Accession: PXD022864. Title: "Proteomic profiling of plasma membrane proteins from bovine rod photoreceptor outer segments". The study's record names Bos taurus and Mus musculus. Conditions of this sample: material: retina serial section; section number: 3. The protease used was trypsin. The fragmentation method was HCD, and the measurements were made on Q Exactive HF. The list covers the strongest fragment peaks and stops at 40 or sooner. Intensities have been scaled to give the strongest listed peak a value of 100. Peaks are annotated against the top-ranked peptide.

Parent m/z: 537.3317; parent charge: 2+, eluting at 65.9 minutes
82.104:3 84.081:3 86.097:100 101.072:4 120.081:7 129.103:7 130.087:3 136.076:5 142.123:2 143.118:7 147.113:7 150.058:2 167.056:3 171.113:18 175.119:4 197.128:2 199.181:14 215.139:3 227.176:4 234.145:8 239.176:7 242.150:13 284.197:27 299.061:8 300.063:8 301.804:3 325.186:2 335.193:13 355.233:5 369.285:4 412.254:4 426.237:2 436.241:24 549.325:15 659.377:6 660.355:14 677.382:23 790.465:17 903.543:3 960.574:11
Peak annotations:
84.081  imm K-NH3
86.097  imm L/I
101.072  imm Q
129.103  y1-H2O
130.087  y1-NH3
143.118  a2
147.113  y1
171.113  b2
197.128  internal IT-H2O
199.181  internal LI-CO
215.139  internal IT
227.176  internal LI
234.145  y2
242.150  internal IQ
284.197  b3
335.193  y3
355.233  internal LIQ
412.254  internal GLIQ
436.241  y4
549.325  y5
659.377  y6-H2O
660.355  y6-NH3
677.382  y6
790.465  y7
903.543  y8
960.574  y9
Ranking: {"LGLIQITTSK": 0.99}
Modified residues: none | Precursor error: -0.3 ppm | Cleavages seen: 9 of 9 | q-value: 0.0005 | Order not shown by the fragments: none